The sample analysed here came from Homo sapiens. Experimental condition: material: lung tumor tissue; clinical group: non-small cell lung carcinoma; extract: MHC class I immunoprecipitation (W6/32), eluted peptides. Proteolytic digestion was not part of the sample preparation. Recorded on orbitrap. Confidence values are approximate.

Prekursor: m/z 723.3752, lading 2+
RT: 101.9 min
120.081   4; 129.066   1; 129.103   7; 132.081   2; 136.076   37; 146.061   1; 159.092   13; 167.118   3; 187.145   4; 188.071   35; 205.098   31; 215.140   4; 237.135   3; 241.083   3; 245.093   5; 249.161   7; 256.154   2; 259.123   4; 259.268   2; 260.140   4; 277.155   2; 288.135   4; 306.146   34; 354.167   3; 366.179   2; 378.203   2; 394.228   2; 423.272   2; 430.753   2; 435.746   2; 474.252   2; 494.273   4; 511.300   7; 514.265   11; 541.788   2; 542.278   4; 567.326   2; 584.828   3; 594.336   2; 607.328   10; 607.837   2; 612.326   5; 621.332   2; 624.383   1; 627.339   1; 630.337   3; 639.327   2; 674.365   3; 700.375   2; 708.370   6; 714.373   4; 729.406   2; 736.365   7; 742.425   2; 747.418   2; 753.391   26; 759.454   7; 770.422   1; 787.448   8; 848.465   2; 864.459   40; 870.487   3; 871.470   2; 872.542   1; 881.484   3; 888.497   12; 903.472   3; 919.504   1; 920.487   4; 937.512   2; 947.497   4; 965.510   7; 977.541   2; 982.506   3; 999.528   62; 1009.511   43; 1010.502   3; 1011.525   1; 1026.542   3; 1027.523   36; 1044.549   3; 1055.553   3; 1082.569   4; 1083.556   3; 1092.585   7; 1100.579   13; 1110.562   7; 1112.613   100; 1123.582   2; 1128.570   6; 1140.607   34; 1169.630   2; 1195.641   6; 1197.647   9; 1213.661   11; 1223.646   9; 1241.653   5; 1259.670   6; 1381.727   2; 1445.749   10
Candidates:
1) [-17.0265]-QELPREKYLTW [99%]
Monoisotopic mass: 1444.7351 Da
Precursor error: +0.5 ppm
Cleavages seen: 8 of 10
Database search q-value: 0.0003
Stretches of unproven order: Q1-E2, P4-R5
Fragment annotation: 136.076 [imm Y]; 159.092 [imm W]; 187.145 [LT-CO internal]; 205.098 [y_1]; 215.140 [LT internal]; 241.083 [b_2]; 249.161 [YL-CO internal]; 277.155 [YL internal]; 288.135 [y_2-H2O]; 306.146 [y_2]; 354.167 [b_3]; 378.203 [YLT internal]; 511.300 [PREK internal]; 514.265 [b_8++]; 594.336 [y_9-H2O++]; 607.328 [b_5]; 612.326 [b_10-H2O++]; 621.332 [b_10++]; 674.365 [PREKY internal]; 708.370 [a_6]; 714.373 [parent-H2O++]; 736.365 [b_6]; 787.448 [PREKYL internal]; 864.459 [b_7]; 999.528 [a_8]; 1009.511 [b_8-H2O]; 1010.502 [b_8-NH3]; 1027.523 [b_8]; 1092.585 [y_8]; 1112.613 [a_9]; 1123.582 [b_9-NH3]; 1140.607 [b_9]; 1213.661 [a_10]; 1223.646 [b_10-H2O]; 1241.653 [b_10]; 1445.749 [parent]